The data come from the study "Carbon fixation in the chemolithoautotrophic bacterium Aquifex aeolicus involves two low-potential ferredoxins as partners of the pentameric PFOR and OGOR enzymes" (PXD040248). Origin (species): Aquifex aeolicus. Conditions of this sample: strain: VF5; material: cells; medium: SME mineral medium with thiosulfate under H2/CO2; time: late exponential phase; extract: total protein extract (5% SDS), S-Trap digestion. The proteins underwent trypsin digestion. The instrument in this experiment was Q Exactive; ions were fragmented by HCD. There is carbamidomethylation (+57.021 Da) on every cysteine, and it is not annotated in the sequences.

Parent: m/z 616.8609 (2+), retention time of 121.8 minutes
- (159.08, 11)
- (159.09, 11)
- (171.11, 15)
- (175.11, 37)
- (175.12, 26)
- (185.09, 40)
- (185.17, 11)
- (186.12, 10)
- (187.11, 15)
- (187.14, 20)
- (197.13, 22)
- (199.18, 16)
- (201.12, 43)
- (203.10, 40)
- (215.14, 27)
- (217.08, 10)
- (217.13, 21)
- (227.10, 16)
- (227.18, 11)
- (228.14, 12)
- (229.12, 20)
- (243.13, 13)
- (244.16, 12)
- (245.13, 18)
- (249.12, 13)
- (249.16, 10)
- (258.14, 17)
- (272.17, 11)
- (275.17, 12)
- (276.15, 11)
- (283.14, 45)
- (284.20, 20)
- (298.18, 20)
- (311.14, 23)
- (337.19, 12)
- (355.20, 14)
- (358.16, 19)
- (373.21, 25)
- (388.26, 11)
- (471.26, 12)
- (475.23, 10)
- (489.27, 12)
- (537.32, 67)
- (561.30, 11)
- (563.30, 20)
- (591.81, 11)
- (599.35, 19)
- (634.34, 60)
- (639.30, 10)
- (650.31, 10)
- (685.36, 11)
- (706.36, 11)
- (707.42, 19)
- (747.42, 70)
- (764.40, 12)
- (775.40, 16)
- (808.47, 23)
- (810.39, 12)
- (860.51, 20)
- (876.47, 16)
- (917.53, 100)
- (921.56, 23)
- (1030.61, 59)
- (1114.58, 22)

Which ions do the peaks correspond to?
917.53: y9 | 747.42: y7 | 634.34: y6 | 1030.61: y10 | 203.10: b2 | 185.09: b2-H2O | 175.11: a2 | 373.21: b4 | 284.20: internal LGL | 563.30: y5 | 860.51: y8 | 298.18: b3-H2O | 258.14: y2-H2O | 355.20: b4-H2O | 276.15: y2

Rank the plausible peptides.
TTLGLIASSLEK
ID confidence: very high, 99%

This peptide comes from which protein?
Adenylosuccinate lyase (purB, O66856), residues 227 to 238.

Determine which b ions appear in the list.
b2 and b4.